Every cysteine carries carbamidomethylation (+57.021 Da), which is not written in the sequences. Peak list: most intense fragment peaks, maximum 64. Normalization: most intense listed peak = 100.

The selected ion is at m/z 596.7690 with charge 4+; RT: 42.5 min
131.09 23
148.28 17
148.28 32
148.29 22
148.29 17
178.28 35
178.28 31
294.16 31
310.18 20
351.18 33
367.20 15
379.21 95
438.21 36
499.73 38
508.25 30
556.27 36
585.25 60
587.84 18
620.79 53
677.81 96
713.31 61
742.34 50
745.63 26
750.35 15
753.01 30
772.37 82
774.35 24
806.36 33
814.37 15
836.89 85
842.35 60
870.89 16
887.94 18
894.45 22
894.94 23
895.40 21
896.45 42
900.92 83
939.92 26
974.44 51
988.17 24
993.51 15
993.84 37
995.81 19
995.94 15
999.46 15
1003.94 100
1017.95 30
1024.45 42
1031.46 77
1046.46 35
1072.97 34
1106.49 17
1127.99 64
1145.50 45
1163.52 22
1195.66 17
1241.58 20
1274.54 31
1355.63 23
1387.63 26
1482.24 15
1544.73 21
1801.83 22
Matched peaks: z1 131.09, z2 294.16, y2 310.18, z3 351.18, y3 367.20, c3 379.21, z4 438.21, z8++ 499.73, c4 508.25, z9++ 556.27, z5 585.25, z10++ 620.79, z11++ 677.81, z6 713.31, z12++ 742.34, z18+++ 753.01, c12++ 772.37, c6 774.35, z13++ 806.36, c13++ 836.89, z7 842.35, z14++ 870.89, c14++ 900.92, c15++ 974.44, z8+H 999.46, z16++ 1003.94, c16++ 1017.95, c8 1031.46, c17++ 1046.46, c18++ 1127.99, c9 1145.50, z10+H 1241.58, c10 1274.54, z11+H 1355.63, c11 1387.63
Candidate: [-17.0265]-QIHEHEQENELREQM[+15.9949]SGYK (prob. 0.99)
Modifications: cyclisation to pyroglutamate on the N-terminus and oxidation on M15 | Precursor mass error: -1.3 ppm | Bond coverage: 17 of 18 | Source protein: Serine/threonine-protein kinase TAO3 (Taok3, Q8BYC6) | Protein positions: 447-465 | Organism: Mus musculus | Order not shown by the fragments: I2-H3

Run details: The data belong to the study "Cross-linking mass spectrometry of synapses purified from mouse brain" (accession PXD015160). Taxonomy: Mus musculus. Experimental condition: material: hippocampal synaptosomes; treatment: DSSO cross-linking. The peptides come from proteins digested with trypsin. Peptides were fragmented with ETD and the spectra were recorded on LTQ Orbitrap.